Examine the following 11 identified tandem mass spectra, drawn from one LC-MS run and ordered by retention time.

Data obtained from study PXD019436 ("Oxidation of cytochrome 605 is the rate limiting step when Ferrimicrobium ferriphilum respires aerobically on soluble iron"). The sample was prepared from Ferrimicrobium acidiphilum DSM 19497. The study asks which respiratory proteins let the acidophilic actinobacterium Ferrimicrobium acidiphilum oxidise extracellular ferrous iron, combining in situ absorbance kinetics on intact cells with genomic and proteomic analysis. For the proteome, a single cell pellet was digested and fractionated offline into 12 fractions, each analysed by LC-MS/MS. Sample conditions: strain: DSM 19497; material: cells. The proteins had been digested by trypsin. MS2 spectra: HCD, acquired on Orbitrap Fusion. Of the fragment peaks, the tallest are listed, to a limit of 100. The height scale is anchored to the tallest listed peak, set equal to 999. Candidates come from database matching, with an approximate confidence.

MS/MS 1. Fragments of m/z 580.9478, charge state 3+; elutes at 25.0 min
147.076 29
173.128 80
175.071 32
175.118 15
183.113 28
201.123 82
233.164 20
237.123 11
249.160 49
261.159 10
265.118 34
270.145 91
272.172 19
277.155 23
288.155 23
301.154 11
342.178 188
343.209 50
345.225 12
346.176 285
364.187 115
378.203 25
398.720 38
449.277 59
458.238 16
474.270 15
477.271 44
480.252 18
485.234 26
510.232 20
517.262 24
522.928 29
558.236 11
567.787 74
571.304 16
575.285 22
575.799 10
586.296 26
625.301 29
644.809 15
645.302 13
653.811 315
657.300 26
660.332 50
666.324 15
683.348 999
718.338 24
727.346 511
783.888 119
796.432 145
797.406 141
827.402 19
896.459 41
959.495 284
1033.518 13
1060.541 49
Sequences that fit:
1. SSLFGDTHVHGEEGIR (prob. 99%)
Modified residues: none
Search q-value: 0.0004
Peak identities: 147.076 -> a2+ | 175.071 -> b2+ | 175.118 -> y1+ | 270.145 -> b3-H2O+ | 288.155 -> b3+ | 345.225 -> y3+ | 474.270 -> y4+ | 485.234 -> y13+++ | 517.262 -> y9++ | 522.928 -> y14+++ | 567.787 -> y10++ | 625.301 -> y11++ | 644.809 -> y12-H2O++ | 645.302 -> y12-NH3++ | 653.811 -> y12++ | 660.332 -> y6+ | 718.338 -> y13-H2O++ | 727.346 -> y13++ | 783.888 -> y14++ | 827.402 -> y15++ | 896.459 -> y8+ | 1033.518 -> y9+
Looks chimeric with: VTYLPQDAPR (2+), giving 201.123 -> b2+ | 272.172 -> y2+ | 343.209 -> y3+ | 364.187 -> b3+ | 458.238 -> y4+ | 477.271 -> b4+ | 586.296 -> y5+ | 683.348 -> y6+ | 796.432 -> y7+ | 959.495 -> y8+ | 1060.541 -> y9+

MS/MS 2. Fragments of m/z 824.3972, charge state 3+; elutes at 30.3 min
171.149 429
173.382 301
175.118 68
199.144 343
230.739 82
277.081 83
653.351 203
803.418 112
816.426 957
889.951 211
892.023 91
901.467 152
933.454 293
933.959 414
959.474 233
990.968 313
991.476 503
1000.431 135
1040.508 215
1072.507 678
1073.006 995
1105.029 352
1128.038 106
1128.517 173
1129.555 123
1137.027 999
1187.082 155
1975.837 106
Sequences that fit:
1. VVEYDSM[+15.9949]PTEPDRVDVIYATR (prob. 90%)
Modified residues: oxidation on M7
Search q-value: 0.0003
Peak identities: 171.149 -> a2+ | 175.118 -> y1+ | 199.144 -> b2+ | 816.426 -> y14++ | 889.951 -> y15++ | 933.454 -> y16++ | 933.959 -> y16++ 13C | 990.968 -> y17++ | 991.476 -> y17++ 13C | 1040.508 -> y18-CH4SO++ | 1072.507 -> y18++ | 1073.006 -> y18++ 13C | 1105.029 -> y19-CH4SO++ | 1128.038 -> y19-H2O++ | 1128.517 -> y19-NH3++ | 1137.027 -> y19++

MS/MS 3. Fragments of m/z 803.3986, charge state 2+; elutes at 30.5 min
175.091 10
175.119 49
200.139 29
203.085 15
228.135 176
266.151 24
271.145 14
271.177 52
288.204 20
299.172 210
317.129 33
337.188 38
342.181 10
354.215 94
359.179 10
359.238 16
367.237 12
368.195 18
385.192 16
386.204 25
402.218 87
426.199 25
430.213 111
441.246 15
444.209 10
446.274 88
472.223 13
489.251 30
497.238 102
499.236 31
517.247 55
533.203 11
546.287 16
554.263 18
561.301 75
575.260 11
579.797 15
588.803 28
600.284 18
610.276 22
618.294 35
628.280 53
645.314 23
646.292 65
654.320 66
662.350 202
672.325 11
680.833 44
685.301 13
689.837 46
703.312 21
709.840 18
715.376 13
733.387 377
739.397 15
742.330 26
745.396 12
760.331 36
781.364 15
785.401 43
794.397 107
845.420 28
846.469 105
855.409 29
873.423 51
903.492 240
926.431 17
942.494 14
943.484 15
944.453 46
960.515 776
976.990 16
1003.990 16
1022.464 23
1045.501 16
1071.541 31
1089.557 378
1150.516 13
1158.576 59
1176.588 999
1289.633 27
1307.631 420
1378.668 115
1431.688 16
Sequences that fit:
1. GGIAMSEGGLATDSAIR (prob. 99%)
Modified residues: none
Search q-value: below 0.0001
Peak identities: 175.091 -> internal-AM-CO | 175.119 -> y1+ | 200.139 -> a3+ | 203.085 -> internal-AM | 228.135 -> b3+ | 271.177 -> y2-NH3+ | 288.204 -> y2+ | 299.172 -> b4+ | 359.238 -> y3+ | 402.218 -> a5+ | 430.213 -> b5+ | 446.274 -> y4+ | 489.251 -> a6+ | 499.236 -> b6-H2O+ | 517.247 -> b6+ | 561.301 -> y5+ | 579.797 -> y12-H2O++ | 588.803 -> y12++ | 618.294 -> a7+ | 628.280 -> b7-H2O+ | 646.292 -> b7+ | 654.320 -> y13++ | 662.350 -> y6+ | 680.833 -> y14-H2O++ | 685.301 -> b8-H2O+ | 689.837 -> y14++ | 703.312 -> b8+ | 715.376 -> y7-H2O+ | 733.387 -> y7+ | 760.331 -> b9+ | 794.397 -> p-H2O++ | 845.420 -> a10+ | 846.469 -> y8+ | 855.409 -> b10-H2O+ | 873.423 -> b10+ | 903.492 -> y9+ | 943.484 -> y10-NH3+ | 944.453 -> b11+ | 960.515 -> y10+ | 1045.501 -> b12+ | 1071.541 -> y11-H2O+ | 1089.557 -> y11+ | 1158.576 -> y12-H2O+ | 1176.588 -> y12+ | 1307.631 -> y13+ | 1378.668 -> y14+ | 1431.688 -> b16+

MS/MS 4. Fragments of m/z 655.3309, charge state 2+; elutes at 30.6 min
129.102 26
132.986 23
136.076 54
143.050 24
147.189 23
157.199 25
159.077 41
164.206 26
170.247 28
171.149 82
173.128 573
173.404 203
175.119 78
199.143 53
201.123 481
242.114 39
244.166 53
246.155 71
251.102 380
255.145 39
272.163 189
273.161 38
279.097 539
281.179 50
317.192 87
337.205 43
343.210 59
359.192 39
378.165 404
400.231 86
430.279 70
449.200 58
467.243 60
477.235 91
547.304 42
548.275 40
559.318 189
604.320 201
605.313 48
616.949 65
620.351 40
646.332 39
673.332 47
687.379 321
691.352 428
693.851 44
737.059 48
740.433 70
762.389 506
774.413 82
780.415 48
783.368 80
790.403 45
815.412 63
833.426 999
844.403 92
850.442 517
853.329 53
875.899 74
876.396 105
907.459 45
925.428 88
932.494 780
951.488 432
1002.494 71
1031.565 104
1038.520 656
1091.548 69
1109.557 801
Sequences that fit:
1. DYVVAASGFGAPR (prob. 99%)
Modified residues: none
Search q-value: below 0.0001
Peak identities: 136.076 -> imm. Y | 159.077 -> internal-AS | 171.149 -> internal-VV-CO | 175.119 -> y1+ | 199.143 -> internal-VV | 251.102 -> a2+ | 255.145 -> y2-NH3+ | 279.097 -> b2+ | 343.210 -> y3+ | 378.165 -> b3+ | 400.231 -> y4+ | 477.235 -> b4+ | 547.304 -> y5+ | 548.275 -> b5+ | 604.320 -> y6+ | 691.352 -> y7+ | 762.389 -> y8+ | 815.412 -> y9-H2O+ | 833.426 -> y9+ | 932.494 -> y10+ | 1031.565 -> y11+
Looks chimeric with: SLASTYQELAAR (2+), giving 201.123 -> b2+ | 246.155 -> y2+ | 272.163 -> b3+ | 317.192 -> y3+ | 359.192 -> b4+ | 430.279 -> y4+ | 559.318 -> y5+ | 687.379 -> y6+ | 850.442 -> y7+ | 951.488 -> y8+ | 1038.520 -> y9+ | 1109.557 -> y10+

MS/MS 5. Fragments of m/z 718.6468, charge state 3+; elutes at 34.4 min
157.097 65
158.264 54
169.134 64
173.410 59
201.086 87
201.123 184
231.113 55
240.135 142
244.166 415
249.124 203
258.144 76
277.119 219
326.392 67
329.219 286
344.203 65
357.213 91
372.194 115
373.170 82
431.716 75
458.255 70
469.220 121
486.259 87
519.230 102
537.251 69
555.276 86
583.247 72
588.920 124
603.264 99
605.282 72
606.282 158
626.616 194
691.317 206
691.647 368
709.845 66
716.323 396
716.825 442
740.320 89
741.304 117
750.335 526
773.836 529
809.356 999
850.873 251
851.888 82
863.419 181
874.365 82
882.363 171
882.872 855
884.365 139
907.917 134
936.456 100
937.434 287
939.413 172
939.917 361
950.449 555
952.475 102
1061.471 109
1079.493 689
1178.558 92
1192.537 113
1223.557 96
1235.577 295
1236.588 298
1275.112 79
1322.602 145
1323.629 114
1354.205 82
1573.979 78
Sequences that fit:
1. EFIM[+15.9949]ADGYSFDVDRDAMR (prob. 90%)
Modified residues: oxidation on M4
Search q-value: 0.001
Peak identities: 249.124 -> a2+ | 277.119 -> b2+ | 372.194 -> b3-H2O+ | 431.716 -> y7++ | 519.230 -> b4-H2O+ | 588.920 -> y15+++ | 606.282 -> y10++ | 626.616 -> y16+++ | 716.323 -> y12++ | 716.825 -> y12++ 13C | 773.836 -> y13++ | 809.356 -> y14++ | 850.873 -> y15-CH4SO++ | 874.365 -> y15-NH3++ | 882.872 -> y15++ | 939.413 -> y16++ | 939.917 -> y16++ 13C

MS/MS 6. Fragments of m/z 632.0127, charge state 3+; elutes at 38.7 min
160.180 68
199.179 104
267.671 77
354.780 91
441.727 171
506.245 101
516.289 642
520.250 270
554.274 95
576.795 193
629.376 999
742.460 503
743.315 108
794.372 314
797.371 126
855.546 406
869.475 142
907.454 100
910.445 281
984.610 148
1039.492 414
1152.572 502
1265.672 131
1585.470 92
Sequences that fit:
1. GVLNHEM[+15.9949]LELILNQVR (prob. 90%)
Modified residues: oxidation on M7
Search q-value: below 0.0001
Peak identities: 516.289 -> y4+ | 520.250 -> b9++ | 576.795 -> b10++ | 629.376 -> y5+ | 742.460 -> y6+ | 797.371 -> b7+ | 855.546 -> y7+ | 869.475 -> y14++ | 910.445 -> b8+ | 1039.492 -> b9+ | 1152.572 -> b10+ | 1265.672 -> b11+

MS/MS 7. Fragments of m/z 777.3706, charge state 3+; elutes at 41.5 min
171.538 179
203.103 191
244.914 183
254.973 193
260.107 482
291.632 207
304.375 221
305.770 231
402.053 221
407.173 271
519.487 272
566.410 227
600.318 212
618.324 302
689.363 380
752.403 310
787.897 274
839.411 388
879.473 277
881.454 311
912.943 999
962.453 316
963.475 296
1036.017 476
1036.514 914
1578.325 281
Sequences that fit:
1. MQFVFSFDYPHEIAPM[+15.9949]NLK (prob. 90%)
Modified residues: oxidation on M16
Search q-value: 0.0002
Peak identities: 260.107 -> b2+ | 407.173 -> b3+ | 618.324 -> y5+ | 689.363 -> y6+ | 839.411 -> y14++ | 912.943 -> y15++ | 962.453 -> y16++ | 1036.017 -> y17++ | 1036.514 -> y17++ 13C

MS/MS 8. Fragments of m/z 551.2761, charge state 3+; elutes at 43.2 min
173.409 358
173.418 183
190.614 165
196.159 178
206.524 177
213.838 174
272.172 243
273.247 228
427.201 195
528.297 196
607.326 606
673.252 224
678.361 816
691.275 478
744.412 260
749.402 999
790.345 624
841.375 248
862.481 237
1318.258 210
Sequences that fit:
1. TDM[+15.9949]GGAAAVLAAMSTLR (prob. 90%)
Modified residues: oxidation on M3
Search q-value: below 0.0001
Peak identities: 607.326 -> y5+ | 678.361 -> y6+ | 691.275 -> b8+ | 749.402 -> y7+ | 790.345 -> b9+ | 862.481 -> y8+

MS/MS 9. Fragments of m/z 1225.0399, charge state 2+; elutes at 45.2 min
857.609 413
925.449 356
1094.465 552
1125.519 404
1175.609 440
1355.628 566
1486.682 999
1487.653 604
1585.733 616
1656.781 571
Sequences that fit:
1. MTSDGSDVAVMMVEAGGTEFTWK (prob. 90%)
Modified residues: none
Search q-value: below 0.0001
Peak identities: 925.449 -> y8+ | 1094.465 -> b11+ | 1125.519 -> y10+ | 1355.628 -> y12+ | 1486.682 -> y13+ | 1585.733 -> y14+ | 1656.781 -> y15+

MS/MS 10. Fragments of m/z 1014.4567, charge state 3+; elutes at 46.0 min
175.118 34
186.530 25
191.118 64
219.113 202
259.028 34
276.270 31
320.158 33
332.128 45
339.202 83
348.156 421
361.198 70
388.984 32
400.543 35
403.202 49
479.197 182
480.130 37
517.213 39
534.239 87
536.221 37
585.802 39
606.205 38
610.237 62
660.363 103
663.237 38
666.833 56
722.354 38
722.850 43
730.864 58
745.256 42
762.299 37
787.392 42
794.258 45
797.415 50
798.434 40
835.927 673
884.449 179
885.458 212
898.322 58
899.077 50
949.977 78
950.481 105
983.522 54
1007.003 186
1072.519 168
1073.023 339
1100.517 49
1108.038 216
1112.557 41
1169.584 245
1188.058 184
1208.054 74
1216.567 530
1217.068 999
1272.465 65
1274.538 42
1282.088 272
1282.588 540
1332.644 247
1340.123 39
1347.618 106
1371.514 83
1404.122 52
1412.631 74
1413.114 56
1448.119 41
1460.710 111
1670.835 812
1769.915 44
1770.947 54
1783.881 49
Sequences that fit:
1. FAEMMGC[+57.0215]AMNEVPLQYGEVSHWIWR (prob. 99%)
Modified residues: carbamidomethylation on C7
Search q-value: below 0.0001
Peak identities: 175.118 -> y1+ | 191.118 -> a2+ | 219.113 -> b2+ | 320.158 -> a3+ | 332.128 -> internal-AEM | 339.202 -> internal-PLQ | 348.156 -> b3+ | 361.198 -> y2+ | 479.197 -> b4+ | 610.237 -> b5+ | 660.363 -> y4+ | 666.833 -> y10++ | 722.354 -> y11-NH3++ | 722.850 -> y11-NH3++ 13C | 730.864 -> y11++ | 787.392 -> y12++ | 797.415 -> y5+ | 835.927 -> y13++ | 884.449 -> y6+ | 885.458 -> y14++ | 898.322 -> b8+ | 949.977 -> y15++ | 950.481 -> y15++ 13C | 983.522 -> y7+ | 1007.003 -> y16++ | 1072.519 -> y17++ | 1073.023 -> y17++ 13C | 1108.038 -> y18++ | 1112.557 -> y8+ | 1169.584 -> y9+ | 1188.058 -> y19++ | 1208.054 -> y20-NH3++ | 1216.567 -> y20++ | 1217.068 -> y20++ 13C | 1272.465 -> b11+ | 1282.088 -> y21++ | 1282.588 -> y21++ 13C | 1332.644 -> y10+ | 1347.618 -> y22++ | 1371.514 -> b12+ | 1460.710 -> y11+ | 1670.835 -> y13+ | 1769.915 -> y14+

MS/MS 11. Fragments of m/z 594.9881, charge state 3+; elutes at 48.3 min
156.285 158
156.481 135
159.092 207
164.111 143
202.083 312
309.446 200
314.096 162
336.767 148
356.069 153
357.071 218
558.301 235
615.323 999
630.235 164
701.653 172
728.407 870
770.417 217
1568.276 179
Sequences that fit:
1. SNVVDALAWVLGAQSPR (prob. 90%)
Modified residues: none
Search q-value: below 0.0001
Peak identities: 159.092 -> imm. W | 202.083 -> b2+ | 558.301 -> y5+ | 615.323 -> y6+ | 728.407 -> y7+